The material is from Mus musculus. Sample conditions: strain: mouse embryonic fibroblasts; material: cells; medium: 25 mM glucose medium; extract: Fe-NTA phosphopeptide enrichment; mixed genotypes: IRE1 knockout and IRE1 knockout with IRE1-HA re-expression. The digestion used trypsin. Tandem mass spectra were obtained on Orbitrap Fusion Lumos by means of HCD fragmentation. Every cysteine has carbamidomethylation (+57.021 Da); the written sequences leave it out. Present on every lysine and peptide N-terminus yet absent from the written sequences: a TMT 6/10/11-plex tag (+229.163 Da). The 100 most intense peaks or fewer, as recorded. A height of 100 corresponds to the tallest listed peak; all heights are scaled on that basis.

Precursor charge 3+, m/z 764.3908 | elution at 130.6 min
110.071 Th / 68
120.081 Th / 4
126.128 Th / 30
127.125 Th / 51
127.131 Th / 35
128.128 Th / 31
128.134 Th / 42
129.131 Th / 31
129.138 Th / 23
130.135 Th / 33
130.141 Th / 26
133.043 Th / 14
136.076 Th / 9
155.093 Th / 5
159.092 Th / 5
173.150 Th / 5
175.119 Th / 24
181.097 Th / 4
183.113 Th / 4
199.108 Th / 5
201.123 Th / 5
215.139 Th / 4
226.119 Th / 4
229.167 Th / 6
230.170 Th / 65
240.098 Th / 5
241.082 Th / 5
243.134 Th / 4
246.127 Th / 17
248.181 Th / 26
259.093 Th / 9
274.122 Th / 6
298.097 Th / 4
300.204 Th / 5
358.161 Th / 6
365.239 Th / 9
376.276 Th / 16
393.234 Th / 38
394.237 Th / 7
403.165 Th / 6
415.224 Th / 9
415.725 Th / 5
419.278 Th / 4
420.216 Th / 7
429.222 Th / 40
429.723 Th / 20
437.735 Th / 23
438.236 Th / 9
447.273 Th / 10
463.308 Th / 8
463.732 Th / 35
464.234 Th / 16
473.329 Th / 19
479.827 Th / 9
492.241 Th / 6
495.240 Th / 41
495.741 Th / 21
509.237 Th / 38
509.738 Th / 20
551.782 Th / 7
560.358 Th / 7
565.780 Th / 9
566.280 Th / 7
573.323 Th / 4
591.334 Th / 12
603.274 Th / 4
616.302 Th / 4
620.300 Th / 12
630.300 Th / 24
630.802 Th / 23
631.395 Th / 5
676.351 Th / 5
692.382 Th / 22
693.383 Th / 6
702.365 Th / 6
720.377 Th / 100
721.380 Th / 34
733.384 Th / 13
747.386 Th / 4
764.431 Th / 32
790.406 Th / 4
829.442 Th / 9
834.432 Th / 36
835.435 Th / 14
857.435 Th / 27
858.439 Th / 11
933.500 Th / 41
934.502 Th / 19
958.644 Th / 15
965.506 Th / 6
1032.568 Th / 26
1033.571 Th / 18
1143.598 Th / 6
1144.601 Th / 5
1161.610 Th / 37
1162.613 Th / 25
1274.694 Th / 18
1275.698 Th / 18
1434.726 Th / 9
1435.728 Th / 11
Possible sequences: {"YPTEHCIEVVTLQSTER": "99%"}
Theoretical neutral mass: 2290.1466 Da
Error: +1.7 ppm
Matched intensity: 77%
Bond coverage: 13 of 16
Protein: Urokinase plasminogen activator surface receptor (Plaur, P35456)
Precursor neutral mass: 2290.151 Da
Peak annotations: 720.377 b4+; 110.071 immonium H; 230.170 intact tag; 127.125 reporter ion; 128.134 reporter ion; 933.500 y8+; 429.222 b5++; 393.234 b1+; 509.237 b6++; 1161.610 y10+; 834.432 y7+; 127.131 reporter ion; 721.380 b4+ M+1; 130.135 reporter ion; 128.128 reporter ion; 129.131 reporter ion; 126.128 reporter ion; 857.435 b5+; 1032.568 y9+; 130.141 reporter ion; 1162.613 y10+ M+1; 175.119 y1+; 630.300 b8++; 129.138 reporter ion; 630.802 b8++ M+1; 692.382 a4+; 429.723 b5++ M+1; 509.738 b6++ M+1; 934.502 y8+ M+1; 1275.698 y11+ M+1; 1274.694 y11+; 1033.571 y9+ M+1; 246.127 internal-CI-CO; 133.043 immonium C(cam); 835.435 y7+ M+1; 733.384 y6+; 591.334 b3+; 620.300 y5+; 1435.728 y12+ M+1; 858.439 b5+ M+1; 136.076 immonium Y; 565.780 b7++; 365.239 a1+; 829.442 a5+; 1434.726 y12+; 394.237 b1+ M+1; 566.280 b7++ M+1; 420.216 b5-H2O++; 274.122 internal-CI; 492.241 y4+; 403.165 internal-CIE; 702.365 b4-H2O+; 1143.598 y10-H2O+; 693.383 a4+ M+1; 201.123 internal-VT; 199.108 internal-PT; 1144.601 y10-H2O+ M+1; 573.323 b3-H2O+; 181.097 internal-PT-H2O; 298.097 internal-HC; 603.274 y5-NH3+; 215.139 internal-TL; 183.113 internal-VT-H2O; 243.134 internal-IE